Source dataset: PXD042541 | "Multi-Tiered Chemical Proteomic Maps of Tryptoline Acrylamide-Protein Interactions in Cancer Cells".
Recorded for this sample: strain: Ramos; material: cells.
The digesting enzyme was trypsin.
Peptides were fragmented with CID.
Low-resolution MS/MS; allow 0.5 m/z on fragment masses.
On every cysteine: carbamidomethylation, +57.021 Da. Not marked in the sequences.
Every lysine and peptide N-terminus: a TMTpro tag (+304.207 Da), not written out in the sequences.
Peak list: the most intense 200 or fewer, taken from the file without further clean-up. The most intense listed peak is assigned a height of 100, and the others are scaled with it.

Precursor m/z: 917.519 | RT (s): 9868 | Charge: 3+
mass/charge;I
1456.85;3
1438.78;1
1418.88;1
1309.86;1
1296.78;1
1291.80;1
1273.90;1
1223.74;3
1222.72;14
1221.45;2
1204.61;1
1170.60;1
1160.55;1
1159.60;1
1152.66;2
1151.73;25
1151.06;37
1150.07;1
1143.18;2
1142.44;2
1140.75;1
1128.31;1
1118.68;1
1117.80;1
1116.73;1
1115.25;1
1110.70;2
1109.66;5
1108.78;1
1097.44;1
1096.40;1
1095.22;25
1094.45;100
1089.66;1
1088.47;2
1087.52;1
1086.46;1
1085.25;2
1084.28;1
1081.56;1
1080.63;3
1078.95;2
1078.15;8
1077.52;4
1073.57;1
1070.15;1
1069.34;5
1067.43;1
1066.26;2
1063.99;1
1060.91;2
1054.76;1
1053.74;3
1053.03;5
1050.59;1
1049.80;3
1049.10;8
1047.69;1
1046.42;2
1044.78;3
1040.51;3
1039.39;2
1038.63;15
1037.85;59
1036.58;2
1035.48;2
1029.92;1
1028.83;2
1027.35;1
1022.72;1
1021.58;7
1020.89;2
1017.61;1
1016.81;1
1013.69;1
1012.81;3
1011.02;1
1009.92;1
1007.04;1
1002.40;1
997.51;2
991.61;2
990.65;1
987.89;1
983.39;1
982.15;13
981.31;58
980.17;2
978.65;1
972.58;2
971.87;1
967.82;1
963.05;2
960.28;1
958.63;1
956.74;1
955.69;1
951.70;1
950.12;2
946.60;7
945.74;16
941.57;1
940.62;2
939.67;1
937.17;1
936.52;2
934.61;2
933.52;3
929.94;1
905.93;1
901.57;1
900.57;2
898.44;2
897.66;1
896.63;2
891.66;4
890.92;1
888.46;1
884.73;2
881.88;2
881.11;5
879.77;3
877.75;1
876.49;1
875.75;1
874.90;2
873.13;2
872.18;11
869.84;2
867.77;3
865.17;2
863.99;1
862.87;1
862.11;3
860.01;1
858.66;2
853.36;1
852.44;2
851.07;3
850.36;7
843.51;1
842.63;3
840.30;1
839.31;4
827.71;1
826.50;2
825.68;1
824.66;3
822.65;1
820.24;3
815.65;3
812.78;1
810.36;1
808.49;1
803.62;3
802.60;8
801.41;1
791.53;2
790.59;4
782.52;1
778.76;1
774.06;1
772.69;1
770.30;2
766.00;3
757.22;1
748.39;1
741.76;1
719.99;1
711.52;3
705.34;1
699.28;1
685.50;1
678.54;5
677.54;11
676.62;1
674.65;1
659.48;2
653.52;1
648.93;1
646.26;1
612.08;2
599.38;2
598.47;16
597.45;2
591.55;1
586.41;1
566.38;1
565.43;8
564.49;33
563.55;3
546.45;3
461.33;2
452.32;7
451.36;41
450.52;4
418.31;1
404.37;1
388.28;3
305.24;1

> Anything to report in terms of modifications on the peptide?
No reportable modification.

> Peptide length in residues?
Length: 19 residues.

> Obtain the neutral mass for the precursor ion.
Neutral mass = 3 × (m/z − 1.00728) = 2749.535 Da.

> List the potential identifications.
LQQQPGCTAEETLEALILK
Confidence: 99%

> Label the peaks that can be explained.
b(17)(2+) 1094.45
b(16)(2+) 1037.85
b(15)(2+) 981.31
y(1) 451.36
b(18)(2+) 1151.06
y(2) 564.49
b(14)(2+) 945.74
b(13)-H2O(2+) 872.18
y(3) 677.54
b(4) 802.60
y(2) iso1 565.43
y(1) iso1 452.32
y(3) iso1 678.54
b(13)(2+) 881.11
y(4) 790.59
b(4) iso1 803.62
y(4) iso1 791.53

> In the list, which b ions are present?
b4, b13, b14, b15, b16, b17 and b18.

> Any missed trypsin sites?
The peptide contains none.

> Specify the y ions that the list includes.
y1, y2, y3 and y4.

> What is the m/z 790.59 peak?
Identity of m/z 790.59: y(4) - the last 4 residues (LILK), charge 1+.